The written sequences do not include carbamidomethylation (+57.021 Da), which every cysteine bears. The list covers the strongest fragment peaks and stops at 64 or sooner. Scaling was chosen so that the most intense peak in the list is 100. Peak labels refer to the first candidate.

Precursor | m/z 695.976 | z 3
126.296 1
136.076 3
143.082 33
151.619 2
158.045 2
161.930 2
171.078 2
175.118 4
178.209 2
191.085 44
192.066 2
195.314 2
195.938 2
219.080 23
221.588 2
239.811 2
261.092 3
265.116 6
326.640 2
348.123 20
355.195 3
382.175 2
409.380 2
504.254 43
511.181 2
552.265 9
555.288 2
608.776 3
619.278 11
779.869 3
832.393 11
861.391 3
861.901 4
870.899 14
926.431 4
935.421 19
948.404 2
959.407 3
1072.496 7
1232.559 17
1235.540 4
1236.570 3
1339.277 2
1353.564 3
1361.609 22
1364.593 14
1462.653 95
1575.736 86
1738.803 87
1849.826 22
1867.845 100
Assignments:
175.12 y1
504.25 y5
619.28 y6
832.39 y8
552.27 y10²⁺
1232.56 y11
1361.61 y12
1462.65 y13
1575.74 y14
1738.80 y15
1867.85 y16
219.08 b2
348.12 b3
511.18 b4
861.39 y15-NH3²⁺
1849.83 y16-H2O
191.09 a2
261.09 internal-ME
136.08 imm(Y)
Peptide: SMEYLTEERDNVDGTGNR - 99%
Modified residues: none
Chemical formula: C83H132N26O35S
Share of listed intensity explained: 80%
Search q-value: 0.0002
Protein match: Protein ultraspiracle homolog (LOC113501062, A0A7E5WB10)
Location: 297-314
Protein's organism: Trichoplusia ni
Measured neutral mass: 2084.906 Da
Residues whose order the peaks leave open: S1-M2, R9-D10, N11-V12, G14-N17

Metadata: The study's record names Spodoptera frugiperda and Trichoplusia ni. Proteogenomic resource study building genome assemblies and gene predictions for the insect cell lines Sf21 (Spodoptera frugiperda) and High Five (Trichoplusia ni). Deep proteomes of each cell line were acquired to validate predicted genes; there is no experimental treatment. Protein cleavage by trypsin. Fragments with a clear isotope pattern were recalculated as singly charged ions.